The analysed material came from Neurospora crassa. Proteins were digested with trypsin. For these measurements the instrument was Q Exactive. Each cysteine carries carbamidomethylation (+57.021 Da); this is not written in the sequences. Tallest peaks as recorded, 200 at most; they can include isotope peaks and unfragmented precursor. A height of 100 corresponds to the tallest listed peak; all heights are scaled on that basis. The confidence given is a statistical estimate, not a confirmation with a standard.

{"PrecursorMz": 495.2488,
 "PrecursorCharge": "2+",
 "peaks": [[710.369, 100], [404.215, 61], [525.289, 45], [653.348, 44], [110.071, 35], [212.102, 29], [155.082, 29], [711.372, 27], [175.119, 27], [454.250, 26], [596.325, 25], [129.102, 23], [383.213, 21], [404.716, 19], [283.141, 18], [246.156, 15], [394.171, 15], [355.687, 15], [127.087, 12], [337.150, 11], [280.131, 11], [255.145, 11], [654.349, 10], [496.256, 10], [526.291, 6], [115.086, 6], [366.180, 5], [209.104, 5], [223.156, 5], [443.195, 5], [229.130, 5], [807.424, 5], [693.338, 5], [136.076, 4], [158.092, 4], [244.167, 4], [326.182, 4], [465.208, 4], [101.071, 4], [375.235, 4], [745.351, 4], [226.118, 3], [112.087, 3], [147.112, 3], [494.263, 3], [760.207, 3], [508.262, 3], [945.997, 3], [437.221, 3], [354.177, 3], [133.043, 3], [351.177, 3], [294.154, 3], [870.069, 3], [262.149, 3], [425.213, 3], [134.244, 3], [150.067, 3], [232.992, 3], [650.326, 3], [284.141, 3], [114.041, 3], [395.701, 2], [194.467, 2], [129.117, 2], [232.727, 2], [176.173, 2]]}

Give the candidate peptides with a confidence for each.
(-17.03)-QAPGGAAAHAR - near certain

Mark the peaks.
101.071 [immonium Q], 110.071 [immonium H], 112.087 [immonium R-NH3], 155.082 [a2], 158.092 [y1-NH3], 175.119 [y1], 209.104 [internal-AH], 212.102 [internal-PGG], 226.118 [internal-APG], 229.130 [y2-NH3], 246.156 [y2], 280.131 [b3], 283.141 [internal-APGG], 337.150 [b4], 351.177 [internal-AAAH], 354.177 [internal-PGGAA], 355.687 [y8++], 366.180 [a5], 383.213 [y3], 394.171 [b5], 395.701 [y9-NH3++], 404.215 [y9++], 404.716 [y9++ M+1], 425.213 [internal-PGGAAA], 437.221 [y4-NH3], 454.250 [y4], 465.208 [b6], 508.262 [y5-NH3], 525.289 [y5], 526.291 [y5 M+1], 596.325 [y6], 653.348 [y7], 654.349 [y7 M+1], 693.338 [y8-NH3], 710.369 [y8], 711.372 [y8 M+1], 807.424 [y9]

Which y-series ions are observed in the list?
y1, y2, y3, y4, y5, y6, y7, y8 and y9.

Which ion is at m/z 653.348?
Ion y7 is the peak at m/z 653.348: the last 7 residues (GAAAHAR), charge 1+.

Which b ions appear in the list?
b3, b4, b5 and b6.

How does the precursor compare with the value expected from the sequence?
From the calculated m/z, 495.2492, an error of -0.8 ppm follows.